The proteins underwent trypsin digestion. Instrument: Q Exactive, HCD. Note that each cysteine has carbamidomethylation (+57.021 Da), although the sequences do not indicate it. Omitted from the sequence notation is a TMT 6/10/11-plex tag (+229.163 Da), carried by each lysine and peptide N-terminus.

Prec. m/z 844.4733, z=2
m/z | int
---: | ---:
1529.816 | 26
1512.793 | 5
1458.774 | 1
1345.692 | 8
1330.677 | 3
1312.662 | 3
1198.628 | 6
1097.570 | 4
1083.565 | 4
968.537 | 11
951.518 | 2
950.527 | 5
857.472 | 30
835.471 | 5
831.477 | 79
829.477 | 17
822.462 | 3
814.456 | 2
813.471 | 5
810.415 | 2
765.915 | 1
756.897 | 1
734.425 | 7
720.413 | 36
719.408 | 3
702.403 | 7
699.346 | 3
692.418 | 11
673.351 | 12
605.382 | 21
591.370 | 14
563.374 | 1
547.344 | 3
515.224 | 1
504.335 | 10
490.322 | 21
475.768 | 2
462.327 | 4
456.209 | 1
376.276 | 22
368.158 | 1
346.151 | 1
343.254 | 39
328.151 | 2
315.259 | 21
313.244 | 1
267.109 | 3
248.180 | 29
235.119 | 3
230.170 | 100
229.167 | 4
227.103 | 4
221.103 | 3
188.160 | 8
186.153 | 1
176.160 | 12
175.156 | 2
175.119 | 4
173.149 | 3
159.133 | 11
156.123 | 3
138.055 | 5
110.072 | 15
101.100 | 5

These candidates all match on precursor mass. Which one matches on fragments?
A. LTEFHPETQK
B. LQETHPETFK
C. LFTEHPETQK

Option C. Matched b and y ions by option: 13 for A, 5 for B and 17 for C.

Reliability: 0.99
Explained peaks: 110.072 = imm(H), 227.103 = int. PE, 230.170 = tag ion, 235.119 = int. HP, 267.109 = int. EH, 315.259 = a1, 328.151 = int. PET, 343.254 = b1, 368.158 = int. TEH, 376.276 = y1, 456.209 = int. PETQ, 462.327 = a2, 475.768 = y6-H2O 2+, 490.322 = b2, 504.335 = y2, 515.224 = int. FTEH, 563.374 = a3, 591.370 = b3, 605.382 = y3, 673.351 = y9 2+, 692.418 = a4, 702.403 = b4-H2O, 720.413 = b4, 734.425 = y4, 813.471 = y5-H2O, 814.456 = y5-NH3, 829.477 = a5, 831.477 = y5, 835.471 = p-H2O 2+, 857.472 = b5, 950.527 = y6-H2O, 951.518 = y6-NH3, 968.537 = y6, 1083.565 = b7, 1097.570 = y7, 1198.628 = y8, 1312.662 = b9, 1345.692 = y9